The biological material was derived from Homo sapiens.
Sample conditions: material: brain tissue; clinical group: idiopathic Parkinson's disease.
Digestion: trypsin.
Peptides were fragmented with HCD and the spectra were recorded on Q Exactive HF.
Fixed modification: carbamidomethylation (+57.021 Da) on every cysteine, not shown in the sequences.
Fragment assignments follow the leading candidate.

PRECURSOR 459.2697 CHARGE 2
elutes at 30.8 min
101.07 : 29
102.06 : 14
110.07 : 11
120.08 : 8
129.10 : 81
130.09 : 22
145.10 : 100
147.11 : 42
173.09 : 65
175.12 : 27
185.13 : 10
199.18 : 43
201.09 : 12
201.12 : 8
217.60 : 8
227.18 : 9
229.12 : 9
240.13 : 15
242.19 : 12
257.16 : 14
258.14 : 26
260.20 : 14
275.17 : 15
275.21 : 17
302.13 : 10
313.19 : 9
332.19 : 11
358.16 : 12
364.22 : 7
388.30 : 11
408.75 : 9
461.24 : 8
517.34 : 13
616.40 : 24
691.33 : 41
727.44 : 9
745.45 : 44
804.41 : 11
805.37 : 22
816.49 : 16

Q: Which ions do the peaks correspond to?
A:
147.11: y1
275.21: y2
388.30: y3
517.34: y4
616.40: y5
745.45: y6
816.49: y7
408.75: y7++
173.09: b2
302.13: b3
129.10: y1-H2O
130.09: y1-NH3
727.44: y6-H2O
364.22: y6-H2O++
145.10: a2
201.09: AE internal
201.12: EV-CO internal
229.12: EV internal
242.19: LK internal
358.16: EVE internal
102.06: E immonium

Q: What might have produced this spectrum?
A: TAEVELKK (confidence 99%)

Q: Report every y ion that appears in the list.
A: y1, y2, y3, y4, y5, y6 and y7.

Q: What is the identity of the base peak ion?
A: The identity of the m/z 145.10 peak is a2: the first 2 residues (TA), charge 1+, minus CO.

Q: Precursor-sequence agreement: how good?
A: Calculated m/z 459.2687 implies an error of +2.1 ppm.

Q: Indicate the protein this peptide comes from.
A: Pyruvate kinase PKM (PKM, P14618), residues 129 to 136.